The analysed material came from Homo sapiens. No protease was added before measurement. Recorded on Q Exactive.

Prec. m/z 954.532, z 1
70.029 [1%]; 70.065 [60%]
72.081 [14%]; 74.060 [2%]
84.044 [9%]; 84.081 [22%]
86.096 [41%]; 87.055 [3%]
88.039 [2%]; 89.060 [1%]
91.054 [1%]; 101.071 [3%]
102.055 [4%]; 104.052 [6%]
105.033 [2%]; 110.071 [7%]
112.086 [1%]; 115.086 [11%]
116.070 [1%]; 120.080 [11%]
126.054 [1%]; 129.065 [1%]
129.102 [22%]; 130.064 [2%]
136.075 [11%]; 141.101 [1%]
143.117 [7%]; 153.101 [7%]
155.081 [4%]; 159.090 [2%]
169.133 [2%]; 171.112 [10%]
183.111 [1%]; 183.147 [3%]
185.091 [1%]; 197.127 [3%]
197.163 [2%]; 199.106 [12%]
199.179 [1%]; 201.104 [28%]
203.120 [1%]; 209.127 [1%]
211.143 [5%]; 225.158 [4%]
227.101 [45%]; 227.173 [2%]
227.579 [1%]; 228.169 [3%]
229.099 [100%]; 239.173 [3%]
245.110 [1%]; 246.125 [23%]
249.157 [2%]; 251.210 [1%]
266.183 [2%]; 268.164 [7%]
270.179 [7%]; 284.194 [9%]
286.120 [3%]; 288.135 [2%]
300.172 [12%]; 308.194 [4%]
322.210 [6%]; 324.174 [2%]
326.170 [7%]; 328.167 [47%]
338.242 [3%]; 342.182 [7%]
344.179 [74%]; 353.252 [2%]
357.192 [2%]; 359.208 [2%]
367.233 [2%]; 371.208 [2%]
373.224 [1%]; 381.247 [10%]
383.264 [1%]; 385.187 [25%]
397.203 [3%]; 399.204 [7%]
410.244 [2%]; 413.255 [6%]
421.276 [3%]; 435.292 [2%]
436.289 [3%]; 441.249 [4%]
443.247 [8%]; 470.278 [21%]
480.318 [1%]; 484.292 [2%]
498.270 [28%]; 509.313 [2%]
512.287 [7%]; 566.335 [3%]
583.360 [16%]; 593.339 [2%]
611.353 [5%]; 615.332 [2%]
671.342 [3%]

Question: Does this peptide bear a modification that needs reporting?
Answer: Negative.

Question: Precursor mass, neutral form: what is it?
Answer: With 1.00728 as the proton mass, (m/z − 1.00728) × 1 = 953.525 Da.

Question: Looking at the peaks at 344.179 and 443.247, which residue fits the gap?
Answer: Gap 99.068: valine (V), residue mass 99.068.

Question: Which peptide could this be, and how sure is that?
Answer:
1. GILPMVPEV - confident, 98%

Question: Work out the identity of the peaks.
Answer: 344.18 (y3 +PEV), 443.25 (y4 +V), 671.34 (y6 +PM), 171.11 (b2 +GI), 284.19 (b3 +L), 381.25 (b4 +P), 512.29 (b5 +M), 611.35 (b6 +V), 326.17 (y3-H2O), 593.34 (b6-H2O), 143.12 (a2), 353.25 (a4), 484.29 (a5), 583.36 (a6), 328.17 (internal PMV), 342.18 (internal LPM), 441.25 (internal LPMV), 70.07 (imm(P)), 72.08 (imm(V)), 84.04 (imm(E-H2O)), 86.10 (imm(L/I)), 102.06 (imm(E)), 104.05 (imm(M))

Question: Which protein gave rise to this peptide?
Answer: Double-stranded RNA-binding protein Staufen homolog 1 (STAU1, O95793), residues 416 to 424.